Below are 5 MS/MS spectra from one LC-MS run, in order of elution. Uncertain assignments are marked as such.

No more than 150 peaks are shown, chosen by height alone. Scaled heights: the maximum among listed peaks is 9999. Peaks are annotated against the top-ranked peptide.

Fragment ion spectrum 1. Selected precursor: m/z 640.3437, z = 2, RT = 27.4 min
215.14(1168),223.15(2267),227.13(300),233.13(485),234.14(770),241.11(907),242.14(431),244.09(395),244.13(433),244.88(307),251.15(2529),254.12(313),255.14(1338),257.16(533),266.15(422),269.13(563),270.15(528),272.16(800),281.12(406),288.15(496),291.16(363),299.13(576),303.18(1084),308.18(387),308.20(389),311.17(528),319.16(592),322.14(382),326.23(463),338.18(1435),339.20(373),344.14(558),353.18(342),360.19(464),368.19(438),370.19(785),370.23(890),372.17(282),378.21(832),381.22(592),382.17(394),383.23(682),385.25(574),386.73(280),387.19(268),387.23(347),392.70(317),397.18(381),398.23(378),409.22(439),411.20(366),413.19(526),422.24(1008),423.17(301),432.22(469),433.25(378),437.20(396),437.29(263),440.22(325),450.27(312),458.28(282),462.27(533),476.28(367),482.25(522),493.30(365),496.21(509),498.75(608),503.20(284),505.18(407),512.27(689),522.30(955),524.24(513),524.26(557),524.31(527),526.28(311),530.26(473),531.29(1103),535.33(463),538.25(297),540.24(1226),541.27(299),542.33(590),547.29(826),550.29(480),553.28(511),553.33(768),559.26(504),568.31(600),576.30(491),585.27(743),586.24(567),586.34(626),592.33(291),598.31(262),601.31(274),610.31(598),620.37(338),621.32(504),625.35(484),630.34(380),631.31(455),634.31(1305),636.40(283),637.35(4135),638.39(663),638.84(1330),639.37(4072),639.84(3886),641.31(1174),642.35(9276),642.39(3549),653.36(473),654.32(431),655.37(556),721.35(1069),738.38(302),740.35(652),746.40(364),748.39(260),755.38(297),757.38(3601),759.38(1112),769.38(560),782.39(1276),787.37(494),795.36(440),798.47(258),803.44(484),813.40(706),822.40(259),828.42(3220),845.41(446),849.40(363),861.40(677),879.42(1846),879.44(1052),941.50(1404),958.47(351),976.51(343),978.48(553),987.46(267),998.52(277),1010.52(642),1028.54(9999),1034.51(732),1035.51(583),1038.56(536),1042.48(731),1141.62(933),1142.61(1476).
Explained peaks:
303.18 y2 +QR
432.22 y3 +E
531.29 y4 +V
757.38 y6 +PE
828.42 y7 +A
941.50 y8 +L
1028.54 y9 +S
1141.62 y10 +L
251.15 b2 +HL
338.18 b3 +S
522.30 b5 +LA
748.39 b7 +PE
976.51 b9 +VE
740.35 y6-NH3
370.19 y6-H2O²⁺
1010.52 y9-H2O
433.25 b4-H2O
223.15 a2
639.84 precursor²⁺
272.16 internal SLA
1142.61 y10 M+1
Match: HLSLAPEVEQR with an M+1 precursor - 99%
Calculated mass: 1277.6728 Da; Intensity explained: 30%; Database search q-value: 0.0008; Order not shown by the fragments: P6-E7, Q10-R11

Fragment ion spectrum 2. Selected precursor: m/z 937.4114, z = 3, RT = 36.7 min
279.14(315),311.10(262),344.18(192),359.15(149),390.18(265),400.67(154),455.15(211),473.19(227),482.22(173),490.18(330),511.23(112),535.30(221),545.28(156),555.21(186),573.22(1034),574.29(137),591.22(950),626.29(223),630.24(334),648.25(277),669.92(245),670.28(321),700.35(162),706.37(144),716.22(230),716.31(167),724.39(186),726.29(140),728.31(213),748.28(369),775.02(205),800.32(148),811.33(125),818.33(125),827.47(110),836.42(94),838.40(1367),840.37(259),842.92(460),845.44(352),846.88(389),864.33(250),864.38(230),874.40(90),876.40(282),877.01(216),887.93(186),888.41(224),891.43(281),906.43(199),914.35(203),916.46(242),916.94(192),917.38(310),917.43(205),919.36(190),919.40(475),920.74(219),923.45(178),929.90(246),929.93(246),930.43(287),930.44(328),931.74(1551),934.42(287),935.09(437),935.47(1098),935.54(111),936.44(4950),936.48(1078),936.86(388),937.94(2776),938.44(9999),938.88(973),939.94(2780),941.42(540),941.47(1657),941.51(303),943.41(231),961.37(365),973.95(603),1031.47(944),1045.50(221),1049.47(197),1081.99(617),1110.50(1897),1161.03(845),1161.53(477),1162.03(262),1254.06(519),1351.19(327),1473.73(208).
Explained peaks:
838.40 y15²⁺
887.93 y16²⁺ +V
973.95 y18²⁺ +N[Deamidated]G
1031.47 y19²⁺ +D
1081.99 y20²⁺ +T
1110.50 y21²⁺ +G
1161.03 y22²⁺ +T
1254.06 y24²⁺ +DA
490.18 b5
591.22 b6 +T
648.25 b7 +G
864.33 b9 +TD
919.40 y8-H2O
573.22 b6-H2O
630.24 b7-H2O
931.74 precursor-NH3³⁺
1161.53 y22²⁺ M+1
1162.03 y22²⁺ M+2
Match: DTSDATGTDN[Deamidated]GVPESAEKPVQMETDSK - 85%
Calculated mass: 2809.2084 Da; Intensity explained: 24%; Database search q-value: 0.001; Order not shown by the fragments: D1-S3, D4-A5, N10-G11, P13-K27

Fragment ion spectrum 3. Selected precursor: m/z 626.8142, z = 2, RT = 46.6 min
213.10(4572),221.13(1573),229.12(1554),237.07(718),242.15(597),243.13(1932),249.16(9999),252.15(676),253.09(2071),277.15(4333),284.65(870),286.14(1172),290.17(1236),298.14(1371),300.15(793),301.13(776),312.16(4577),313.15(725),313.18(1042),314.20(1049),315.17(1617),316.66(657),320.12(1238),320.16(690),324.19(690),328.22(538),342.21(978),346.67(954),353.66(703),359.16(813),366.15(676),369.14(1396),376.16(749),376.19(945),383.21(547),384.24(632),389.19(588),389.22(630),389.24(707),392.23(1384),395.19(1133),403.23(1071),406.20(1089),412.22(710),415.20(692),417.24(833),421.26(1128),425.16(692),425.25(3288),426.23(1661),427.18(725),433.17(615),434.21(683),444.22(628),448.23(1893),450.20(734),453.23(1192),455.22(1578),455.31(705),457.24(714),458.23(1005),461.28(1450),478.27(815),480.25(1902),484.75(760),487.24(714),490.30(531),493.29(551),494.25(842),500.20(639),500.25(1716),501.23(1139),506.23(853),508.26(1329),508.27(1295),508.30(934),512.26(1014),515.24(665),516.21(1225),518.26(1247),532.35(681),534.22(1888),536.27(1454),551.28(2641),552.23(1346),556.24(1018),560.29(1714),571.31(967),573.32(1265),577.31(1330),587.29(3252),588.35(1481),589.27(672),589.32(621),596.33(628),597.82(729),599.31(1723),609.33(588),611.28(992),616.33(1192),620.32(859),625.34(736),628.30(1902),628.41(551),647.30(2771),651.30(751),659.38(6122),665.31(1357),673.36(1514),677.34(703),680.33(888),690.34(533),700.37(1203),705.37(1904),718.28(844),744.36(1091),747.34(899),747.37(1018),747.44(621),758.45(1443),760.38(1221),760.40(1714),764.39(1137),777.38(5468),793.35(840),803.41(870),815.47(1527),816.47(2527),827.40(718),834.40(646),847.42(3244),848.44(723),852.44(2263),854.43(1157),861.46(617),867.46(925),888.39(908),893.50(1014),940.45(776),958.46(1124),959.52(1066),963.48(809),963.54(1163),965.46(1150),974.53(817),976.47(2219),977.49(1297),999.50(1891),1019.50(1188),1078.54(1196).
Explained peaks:
213.10 y2 +GH
312.16 y3 +V
425.25 y4 +L
673.36 y6 +TF
760.40 y7 +S
847.42 y8 +S
976.47 y9 +E
277.15 b2 +YL
406.20 b3 +E
958.46 y9-H2O
536.27 y10-H2O²⁺
249.16 a2
Match: YLESSTFLVGH - 99%
Calculated mass: 1251.6136 Da; Intensity explained: 20%; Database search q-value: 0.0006; Specificity: one end was not made by the enzyme; Order not shown by the fragments: Y1-L2, T6-F7, G10-H11

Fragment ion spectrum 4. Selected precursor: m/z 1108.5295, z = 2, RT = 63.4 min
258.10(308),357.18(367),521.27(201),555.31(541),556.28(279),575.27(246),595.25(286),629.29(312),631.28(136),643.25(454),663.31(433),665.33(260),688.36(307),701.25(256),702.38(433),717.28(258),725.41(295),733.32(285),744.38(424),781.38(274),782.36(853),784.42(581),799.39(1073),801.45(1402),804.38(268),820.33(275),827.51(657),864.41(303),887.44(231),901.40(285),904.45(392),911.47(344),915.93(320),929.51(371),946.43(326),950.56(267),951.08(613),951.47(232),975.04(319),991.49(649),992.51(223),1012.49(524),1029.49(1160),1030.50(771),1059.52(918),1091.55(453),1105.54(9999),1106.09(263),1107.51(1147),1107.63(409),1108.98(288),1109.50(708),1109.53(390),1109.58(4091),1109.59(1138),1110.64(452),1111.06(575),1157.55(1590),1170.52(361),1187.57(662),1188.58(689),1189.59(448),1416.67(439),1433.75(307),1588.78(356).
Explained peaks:
631.28 y5
1029.49 y9
1157.55 y10 +Q
357.18 b3 +ENI
629.29 b6 +SNA
799.39 b8 +AV
946.43 b9 +M[Oxidation]
1059.52 b10 +I
1187.57 b11 +Q
781.38 b8-H2O
782.36 b8-NH3
1170.52 b11-NH3
1030.50 y9 M+1
1188.58 b11 M+1
1189.59 b11 M+2
Match: ENISNAAVM[Oxidation]IQPSLTTYSFN - 90%
Calculated mass: 2215.0467 Da; Intensity explained: 22%; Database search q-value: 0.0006; Specificity: one end was not made by the enzyme; Order not shown by the fragments: E1-I3, S4-A6, A7-V8, P12-T15, T16-N20

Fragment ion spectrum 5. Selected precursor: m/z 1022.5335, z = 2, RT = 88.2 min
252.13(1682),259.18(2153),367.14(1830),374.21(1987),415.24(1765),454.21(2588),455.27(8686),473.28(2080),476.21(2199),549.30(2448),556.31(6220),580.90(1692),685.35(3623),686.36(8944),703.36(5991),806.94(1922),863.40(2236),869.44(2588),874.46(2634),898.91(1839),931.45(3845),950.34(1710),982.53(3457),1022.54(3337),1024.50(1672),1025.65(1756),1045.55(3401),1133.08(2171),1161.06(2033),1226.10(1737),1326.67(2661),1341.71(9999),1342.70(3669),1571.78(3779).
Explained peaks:
931.45 y9
1571.78 y15
374.21 b3 +[Delta:H(2)C(2)]-FLS
473.28 b4 +V
703.36 b6 +TE
455.27 b4-H2O
556.31 b5-H2O
685.35 b6-H2O
869.44 b8-H2O
982.53 b9-H2O
1022.54 precursor²⁺
Match: [Delta:H(2)C(2)]-FLSVTEPSLLGDGGDLEIR - 40%

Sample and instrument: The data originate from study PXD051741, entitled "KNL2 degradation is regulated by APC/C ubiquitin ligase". Source organism: Arabidopsis thaliana. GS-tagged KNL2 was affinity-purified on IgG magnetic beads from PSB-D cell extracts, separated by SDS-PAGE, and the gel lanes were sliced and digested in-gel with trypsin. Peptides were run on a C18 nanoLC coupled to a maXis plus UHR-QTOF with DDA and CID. The sample: extract: IgG bead affinity purification, in-gel tryptic digest. Cleavage enzyme: trypsin. The data come from maXis.